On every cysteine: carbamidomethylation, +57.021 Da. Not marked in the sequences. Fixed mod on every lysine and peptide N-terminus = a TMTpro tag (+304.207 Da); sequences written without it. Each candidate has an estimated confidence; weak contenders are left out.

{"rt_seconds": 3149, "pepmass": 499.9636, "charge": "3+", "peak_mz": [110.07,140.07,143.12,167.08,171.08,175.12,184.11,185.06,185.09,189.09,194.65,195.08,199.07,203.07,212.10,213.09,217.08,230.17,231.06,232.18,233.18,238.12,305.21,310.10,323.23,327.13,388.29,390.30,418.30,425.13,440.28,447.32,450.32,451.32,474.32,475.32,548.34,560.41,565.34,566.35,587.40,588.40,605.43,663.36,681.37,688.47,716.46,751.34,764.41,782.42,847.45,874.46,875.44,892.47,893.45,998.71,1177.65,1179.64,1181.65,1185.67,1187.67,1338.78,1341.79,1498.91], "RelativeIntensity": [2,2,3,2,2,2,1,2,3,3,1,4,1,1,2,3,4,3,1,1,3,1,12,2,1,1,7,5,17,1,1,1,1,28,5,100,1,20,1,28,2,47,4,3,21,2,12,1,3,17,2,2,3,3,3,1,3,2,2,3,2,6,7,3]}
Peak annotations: {"451.32": "y1", "566.35": "y2", "681.37": "y3", "782.42": "y4", "418.30": "b1", "475.32": "b2", "588.40": "b3", "716.46": "b4", "548.34": "y2-H2O", "663.36": "y3-H2O", "764.41": "y4-H2O", "892.47": "y5-H2O", "893.45": "y5-NH3", "390.30": "a1", "447.32": "a2", "560.41": "a3", "688.47": "a4", "189.09": "int. TD-CO", "199.07": "int. TD-H2O", "203.07": "int. DD-CO", "217.08": "int. TD", "231.06": "int. DD", "305.21": "tag ion"}
Top candidate: LGIQTDDK
Reliability: 0.99
Other candidates: none
Mods: only the fixed ones
Molecular formula: C53[13C]14H114N12[15N]4O21
Theoretical neutral mass: 1496.8696 Da
Error: -0.4 ppm
Share of listed intensity explained: 77%
Bonds covered: 7 of 7
Neutral mass: 1496.869 Da

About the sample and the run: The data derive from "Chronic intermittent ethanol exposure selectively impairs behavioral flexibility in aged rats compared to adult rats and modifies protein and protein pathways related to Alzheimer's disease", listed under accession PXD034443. The sample was obtained from Rattus norvegicus. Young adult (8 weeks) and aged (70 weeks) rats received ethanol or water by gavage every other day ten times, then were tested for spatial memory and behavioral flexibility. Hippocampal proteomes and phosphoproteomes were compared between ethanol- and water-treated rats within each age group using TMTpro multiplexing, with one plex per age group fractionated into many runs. The sample: material: hippocampus; time: aged (70 weeks old at start); tmt mix: ethanol gavage and water gavage rats; fraction: 4. Proteolysis: trypsin. Data were collected on Q Exactive HF.